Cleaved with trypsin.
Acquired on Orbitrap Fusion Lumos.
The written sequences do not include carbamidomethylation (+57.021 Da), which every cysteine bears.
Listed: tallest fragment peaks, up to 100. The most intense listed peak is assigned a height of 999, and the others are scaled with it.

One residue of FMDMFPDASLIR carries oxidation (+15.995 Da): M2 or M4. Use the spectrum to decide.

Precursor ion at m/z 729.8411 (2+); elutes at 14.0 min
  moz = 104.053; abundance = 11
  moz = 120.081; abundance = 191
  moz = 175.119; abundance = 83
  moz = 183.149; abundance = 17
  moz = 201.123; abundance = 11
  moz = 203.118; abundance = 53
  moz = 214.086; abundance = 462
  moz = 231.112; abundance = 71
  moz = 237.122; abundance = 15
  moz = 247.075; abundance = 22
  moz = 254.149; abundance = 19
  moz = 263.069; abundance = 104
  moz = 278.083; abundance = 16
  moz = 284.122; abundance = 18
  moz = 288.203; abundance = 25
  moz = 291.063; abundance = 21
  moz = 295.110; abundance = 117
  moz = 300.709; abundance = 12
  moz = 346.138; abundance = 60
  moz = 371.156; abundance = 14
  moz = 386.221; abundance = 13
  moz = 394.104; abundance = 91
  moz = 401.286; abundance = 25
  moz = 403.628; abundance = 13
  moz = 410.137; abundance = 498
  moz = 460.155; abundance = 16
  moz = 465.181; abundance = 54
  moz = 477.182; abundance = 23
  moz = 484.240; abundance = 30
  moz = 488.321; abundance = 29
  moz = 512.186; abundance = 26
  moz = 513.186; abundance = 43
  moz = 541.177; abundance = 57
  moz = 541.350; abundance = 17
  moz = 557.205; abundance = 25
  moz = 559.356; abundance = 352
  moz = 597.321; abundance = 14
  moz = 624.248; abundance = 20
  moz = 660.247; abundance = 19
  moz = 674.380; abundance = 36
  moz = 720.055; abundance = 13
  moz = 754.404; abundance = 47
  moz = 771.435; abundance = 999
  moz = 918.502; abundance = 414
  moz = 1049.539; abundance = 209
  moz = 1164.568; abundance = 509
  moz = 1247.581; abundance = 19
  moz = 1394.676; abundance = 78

Evidence: b3 at 410.137, y9 at 1049.539 and y10 at 1164.568. Fits M2. Does not fit M4. The modification is on M2: FM[Oxidation]DMFPDASLIR.

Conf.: 99%
Labelled peaks:
104.053: imm(M)
120.081: imm(F)
175.119: y1
201.123: int SL
231.112: b2-CH4SO
247.075: int DM
263.069: int M[Oxidation]D
284.122: int PDA
288.203: y2
295.110: b2
346.138: b3-CH4SO
371.156: int PDAS
386.221: y7++
401.286: y3
410.137: b3
477.182: b4-CH4SO
484.240: int PDASL
488.321: y4
513.186: a4
541.177: b4
541.350: y5-H2O
559.356: y5
597.321: int PDASLI
624.248: b5-CH4SO
674.380: y6
754.404: y7-NH3
771.435: y7
918.502: y8
1049.539: y9
1164.568: y10